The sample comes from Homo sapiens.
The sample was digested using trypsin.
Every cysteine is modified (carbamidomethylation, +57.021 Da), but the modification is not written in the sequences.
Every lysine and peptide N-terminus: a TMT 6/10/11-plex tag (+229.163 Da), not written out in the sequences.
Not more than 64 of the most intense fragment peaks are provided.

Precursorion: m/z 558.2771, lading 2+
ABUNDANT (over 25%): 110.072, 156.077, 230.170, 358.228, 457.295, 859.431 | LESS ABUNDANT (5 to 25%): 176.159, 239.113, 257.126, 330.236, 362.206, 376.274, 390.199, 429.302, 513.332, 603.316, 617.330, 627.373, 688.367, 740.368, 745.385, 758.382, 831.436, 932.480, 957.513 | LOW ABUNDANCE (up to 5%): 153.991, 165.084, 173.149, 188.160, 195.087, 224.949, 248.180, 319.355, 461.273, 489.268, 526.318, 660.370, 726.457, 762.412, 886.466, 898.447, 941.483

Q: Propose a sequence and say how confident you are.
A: QVCAGNTH
Posterior probability: 99%

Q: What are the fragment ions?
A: 156.08 y1 +H, 257.13 y2 +T, 358.23 b1 +Q, 457.30 b2 +V, 617.33 b3 +C, 688.37 b4 +A, 745.39 b5 +G, 859.43 b6 +N, 239.11 y2-H2O, 330.24 a1, 429.30 a2, 660.37 a4, 831.44 a6, 110.07 immonium H, 230.17 cleaved tag

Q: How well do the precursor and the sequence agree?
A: From the calculated m/z, 558.2769, an error of +0.4 ppm follows.

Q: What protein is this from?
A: Serine/threonine-protein kinase Nek9 (NEK9, Q8TD19), residues 373 to 380.

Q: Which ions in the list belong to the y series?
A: y1 and y2.